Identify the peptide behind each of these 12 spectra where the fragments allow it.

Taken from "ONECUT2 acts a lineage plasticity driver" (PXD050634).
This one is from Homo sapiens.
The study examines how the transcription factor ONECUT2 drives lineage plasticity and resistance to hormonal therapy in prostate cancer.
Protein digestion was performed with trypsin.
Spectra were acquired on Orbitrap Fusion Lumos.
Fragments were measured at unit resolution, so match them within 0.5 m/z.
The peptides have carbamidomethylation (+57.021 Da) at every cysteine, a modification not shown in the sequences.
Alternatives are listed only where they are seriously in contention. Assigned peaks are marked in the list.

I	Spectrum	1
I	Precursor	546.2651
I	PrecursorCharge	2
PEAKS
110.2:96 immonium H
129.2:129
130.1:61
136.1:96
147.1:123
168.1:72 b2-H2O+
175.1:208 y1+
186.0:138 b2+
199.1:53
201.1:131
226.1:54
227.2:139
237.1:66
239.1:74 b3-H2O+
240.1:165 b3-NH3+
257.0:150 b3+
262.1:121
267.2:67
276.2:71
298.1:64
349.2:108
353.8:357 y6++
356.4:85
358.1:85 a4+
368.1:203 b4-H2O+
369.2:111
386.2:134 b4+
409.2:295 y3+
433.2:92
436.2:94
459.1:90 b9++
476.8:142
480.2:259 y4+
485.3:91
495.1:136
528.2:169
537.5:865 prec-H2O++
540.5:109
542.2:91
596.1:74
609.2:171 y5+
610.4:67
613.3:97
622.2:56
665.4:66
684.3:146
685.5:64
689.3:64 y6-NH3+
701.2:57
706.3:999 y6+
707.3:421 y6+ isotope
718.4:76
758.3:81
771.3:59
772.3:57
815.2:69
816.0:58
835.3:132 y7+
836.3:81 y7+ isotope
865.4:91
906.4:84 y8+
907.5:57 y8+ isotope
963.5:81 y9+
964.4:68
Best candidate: QGAEPEAPHR
Posterior probability: 0.99
Alternative assignments: none

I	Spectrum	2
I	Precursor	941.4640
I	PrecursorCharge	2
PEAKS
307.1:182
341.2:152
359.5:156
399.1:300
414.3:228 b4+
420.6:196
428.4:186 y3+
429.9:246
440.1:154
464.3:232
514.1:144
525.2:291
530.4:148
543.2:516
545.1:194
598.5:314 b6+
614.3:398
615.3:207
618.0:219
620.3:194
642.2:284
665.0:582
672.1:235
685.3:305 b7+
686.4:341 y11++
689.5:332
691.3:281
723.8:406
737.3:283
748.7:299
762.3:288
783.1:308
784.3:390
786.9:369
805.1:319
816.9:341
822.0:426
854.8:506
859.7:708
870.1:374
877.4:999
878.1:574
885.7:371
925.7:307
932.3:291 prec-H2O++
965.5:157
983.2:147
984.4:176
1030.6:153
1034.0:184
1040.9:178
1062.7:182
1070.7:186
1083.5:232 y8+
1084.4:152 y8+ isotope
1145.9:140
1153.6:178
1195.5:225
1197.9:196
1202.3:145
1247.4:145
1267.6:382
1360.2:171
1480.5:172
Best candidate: NPDSPSSNELIHYRPR
Posterior probability: 0.90
Alternative assignments: none

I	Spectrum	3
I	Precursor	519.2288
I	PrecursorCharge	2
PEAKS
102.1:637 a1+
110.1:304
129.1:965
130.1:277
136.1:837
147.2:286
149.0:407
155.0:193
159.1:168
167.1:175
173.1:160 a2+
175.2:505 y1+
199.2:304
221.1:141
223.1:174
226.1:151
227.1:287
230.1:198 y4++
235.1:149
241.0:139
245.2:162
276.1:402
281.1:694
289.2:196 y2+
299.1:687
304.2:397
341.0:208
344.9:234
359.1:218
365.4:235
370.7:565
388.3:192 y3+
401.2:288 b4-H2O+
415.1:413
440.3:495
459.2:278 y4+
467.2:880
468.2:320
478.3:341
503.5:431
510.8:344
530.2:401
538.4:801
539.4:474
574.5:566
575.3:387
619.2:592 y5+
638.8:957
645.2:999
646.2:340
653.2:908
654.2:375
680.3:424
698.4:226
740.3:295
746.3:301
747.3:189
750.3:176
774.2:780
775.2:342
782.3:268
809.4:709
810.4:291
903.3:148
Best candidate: EAAM[Oxidation]CAVNR
Posterior probability: 0.90
Alternative assignments: none

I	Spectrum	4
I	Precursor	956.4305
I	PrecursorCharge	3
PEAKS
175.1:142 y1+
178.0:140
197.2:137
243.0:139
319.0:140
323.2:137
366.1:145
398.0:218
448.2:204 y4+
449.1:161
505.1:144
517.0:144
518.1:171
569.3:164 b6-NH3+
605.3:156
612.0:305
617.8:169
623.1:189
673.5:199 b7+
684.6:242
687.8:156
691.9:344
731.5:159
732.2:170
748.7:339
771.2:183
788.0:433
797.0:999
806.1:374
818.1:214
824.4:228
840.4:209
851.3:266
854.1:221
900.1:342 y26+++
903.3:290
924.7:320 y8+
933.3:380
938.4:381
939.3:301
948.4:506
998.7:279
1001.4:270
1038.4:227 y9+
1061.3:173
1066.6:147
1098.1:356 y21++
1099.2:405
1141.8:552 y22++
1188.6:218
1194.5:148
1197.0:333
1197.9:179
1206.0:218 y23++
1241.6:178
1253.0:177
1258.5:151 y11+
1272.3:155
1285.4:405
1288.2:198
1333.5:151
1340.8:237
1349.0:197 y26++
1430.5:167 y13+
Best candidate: VAESAQSPAAAHTTDTAGYNAM[Oxidation]EESVSR
Posterior probability: 0.90
Alternative assignments: none

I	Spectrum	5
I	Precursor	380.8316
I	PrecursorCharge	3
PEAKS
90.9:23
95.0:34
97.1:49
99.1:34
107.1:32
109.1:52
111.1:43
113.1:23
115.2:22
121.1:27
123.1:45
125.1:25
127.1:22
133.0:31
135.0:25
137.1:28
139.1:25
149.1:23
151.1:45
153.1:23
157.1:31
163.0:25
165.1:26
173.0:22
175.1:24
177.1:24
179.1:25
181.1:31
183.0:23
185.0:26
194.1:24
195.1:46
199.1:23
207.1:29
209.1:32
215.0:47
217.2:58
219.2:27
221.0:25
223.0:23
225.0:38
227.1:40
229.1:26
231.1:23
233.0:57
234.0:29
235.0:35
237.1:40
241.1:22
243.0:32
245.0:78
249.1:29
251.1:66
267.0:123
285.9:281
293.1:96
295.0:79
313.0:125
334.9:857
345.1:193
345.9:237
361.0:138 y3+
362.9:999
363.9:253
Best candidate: DEGSYDLGER
Posterior probability: 0.80
Alternative assignments: none

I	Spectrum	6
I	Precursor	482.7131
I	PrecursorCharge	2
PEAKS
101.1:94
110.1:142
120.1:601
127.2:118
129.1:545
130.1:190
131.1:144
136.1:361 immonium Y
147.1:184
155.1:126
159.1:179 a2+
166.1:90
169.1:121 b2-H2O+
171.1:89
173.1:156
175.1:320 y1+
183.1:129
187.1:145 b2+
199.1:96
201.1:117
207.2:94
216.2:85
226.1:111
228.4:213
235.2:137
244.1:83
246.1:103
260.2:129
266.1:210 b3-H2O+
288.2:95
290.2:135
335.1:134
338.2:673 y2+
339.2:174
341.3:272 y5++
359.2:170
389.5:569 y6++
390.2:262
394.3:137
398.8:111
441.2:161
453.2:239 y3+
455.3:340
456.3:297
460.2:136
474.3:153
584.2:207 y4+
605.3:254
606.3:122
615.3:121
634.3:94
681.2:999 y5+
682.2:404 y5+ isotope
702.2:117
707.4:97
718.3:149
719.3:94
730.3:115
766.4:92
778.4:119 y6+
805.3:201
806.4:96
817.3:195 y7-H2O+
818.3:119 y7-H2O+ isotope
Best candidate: EGPPMDYR
Posterior probability: 0.99
Alternative assignments: none

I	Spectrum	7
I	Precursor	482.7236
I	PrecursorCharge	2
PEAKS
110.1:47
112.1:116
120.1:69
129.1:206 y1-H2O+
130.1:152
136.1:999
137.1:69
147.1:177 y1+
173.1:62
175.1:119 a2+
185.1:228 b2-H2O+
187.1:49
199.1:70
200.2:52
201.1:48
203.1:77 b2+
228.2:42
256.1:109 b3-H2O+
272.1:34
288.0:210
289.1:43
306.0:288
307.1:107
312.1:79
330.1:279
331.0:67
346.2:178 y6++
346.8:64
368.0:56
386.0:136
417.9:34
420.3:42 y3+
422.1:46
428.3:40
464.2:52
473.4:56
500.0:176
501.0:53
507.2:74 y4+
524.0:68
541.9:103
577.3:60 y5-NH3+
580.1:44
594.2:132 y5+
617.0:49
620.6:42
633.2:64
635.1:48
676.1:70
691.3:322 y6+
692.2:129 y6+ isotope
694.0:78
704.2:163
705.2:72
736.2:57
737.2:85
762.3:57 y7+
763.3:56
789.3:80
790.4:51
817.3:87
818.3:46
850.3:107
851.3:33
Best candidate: DSAPSSLCK
Posterior probability: 0.99
Alternative assignments: none

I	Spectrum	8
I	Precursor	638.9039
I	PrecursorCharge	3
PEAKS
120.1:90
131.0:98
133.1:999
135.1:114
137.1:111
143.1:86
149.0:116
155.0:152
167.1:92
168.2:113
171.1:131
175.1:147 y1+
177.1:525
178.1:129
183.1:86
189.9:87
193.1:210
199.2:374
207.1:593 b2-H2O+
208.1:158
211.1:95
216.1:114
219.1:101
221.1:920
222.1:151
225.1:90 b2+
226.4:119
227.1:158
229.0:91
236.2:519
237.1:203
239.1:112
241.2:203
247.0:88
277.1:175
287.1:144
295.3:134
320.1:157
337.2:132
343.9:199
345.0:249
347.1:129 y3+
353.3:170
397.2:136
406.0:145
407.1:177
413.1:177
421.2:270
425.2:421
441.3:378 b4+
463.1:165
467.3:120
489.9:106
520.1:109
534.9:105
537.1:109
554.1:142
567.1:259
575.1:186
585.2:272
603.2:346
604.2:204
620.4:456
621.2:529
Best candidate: [Gln->pyro-Glu]-QLTDEEECCICM[Oxidation]DGR
Posterior probability: 0.90
Alternative assignments: none

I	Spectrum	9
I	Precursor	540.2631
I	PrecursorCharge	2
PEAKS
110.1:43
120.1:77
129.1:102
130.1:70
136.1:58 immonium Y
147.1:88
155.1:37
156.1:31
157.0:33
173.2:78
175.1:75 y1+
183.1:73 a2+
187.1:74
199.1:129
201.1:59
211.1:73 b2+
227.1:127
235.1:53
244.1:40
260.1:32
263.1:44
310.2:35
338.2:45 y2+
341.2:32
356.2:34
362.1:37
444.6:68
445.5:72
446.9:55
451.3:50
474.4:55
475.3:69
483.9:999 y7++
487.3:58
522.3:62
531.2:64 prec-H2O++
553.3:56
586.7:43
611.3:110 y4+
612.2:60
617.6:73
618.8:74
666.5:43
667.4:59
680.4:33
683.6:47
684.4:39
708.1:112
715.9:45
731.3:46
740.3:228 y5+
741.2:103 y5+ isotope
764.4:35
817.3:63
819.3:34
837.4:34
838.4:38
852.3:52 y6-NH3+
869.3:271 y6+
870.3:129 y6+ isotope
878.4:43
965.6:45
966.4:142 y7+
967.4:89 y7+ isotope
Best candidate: LPEECIYR
Posterior probability: 0.99
Alternative assignments: none

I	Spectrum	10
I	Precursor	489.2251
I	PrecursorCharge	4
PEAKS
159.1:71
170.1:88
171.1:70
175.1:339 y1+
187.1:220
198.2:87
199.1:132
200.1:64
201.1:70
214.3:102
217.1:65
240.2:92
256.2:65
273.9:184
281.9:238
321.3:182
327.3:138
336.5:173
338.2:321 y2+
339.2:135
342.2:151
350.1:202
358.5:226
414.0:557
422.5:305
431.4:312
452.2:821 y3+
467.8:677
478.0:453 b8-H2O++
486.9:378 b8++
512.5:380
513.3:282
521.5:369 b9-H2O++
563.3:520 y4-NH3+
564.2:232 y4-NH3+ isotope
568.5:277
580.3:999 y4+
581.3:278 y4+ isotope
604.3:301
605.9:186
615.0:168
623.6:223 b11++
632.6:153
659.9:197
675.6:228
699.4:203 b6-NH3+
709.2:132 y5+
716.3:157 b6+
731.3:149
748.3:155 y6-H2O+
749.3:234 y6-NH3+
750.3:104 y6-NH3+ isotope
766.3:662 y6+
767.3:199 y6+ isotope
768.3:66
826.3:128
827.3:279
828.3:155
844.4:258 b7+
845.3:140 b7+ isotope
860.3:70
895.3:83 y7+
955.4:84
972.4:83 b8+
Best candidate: QLHHEAQQSEGEQNYR
Posterior probability: 0.99
Alternative assignments: none

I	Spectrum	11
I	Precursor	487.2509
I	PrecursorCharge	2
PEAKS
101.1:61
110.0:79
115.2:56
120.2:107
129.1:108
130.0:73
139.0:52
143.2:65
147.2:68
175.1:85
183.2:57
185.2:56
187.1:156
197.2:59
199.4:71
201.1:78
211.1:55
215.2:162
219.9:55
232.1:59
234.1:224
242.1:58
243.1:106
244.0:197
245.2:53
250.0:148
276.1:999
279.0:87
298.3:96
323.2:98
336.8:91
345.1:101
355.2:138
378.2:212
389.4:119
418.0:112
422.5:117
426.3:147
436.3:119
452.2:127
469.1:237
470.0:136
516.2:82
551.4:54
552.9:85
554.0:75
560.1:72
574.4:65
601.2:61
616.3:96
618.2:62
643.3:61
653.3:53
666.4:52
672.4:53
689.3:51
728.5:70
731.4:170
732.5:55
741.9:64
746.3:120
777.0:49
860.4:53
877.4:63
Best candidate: none found

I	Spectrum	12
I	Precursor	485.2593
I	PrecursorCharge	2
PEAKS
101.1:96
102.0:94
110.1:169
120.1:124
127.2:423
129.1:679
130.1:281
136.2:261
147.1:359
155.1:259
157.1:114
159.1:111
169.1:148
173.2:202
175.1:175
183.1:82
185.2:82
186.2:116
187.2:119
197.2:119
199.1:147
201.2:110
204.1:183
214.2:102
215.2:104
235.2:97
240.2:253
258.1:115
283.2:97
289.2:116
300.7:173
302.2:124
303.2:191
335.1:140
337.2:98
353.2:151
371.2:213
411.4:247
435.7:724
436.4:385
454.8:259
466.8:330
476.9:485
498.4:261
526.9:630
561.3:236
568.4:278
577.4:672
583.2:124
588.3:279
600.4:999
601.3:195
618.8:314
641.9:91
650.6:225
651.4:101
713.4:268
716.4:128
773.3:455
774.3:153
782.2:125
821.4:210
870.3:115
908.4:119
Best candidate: none found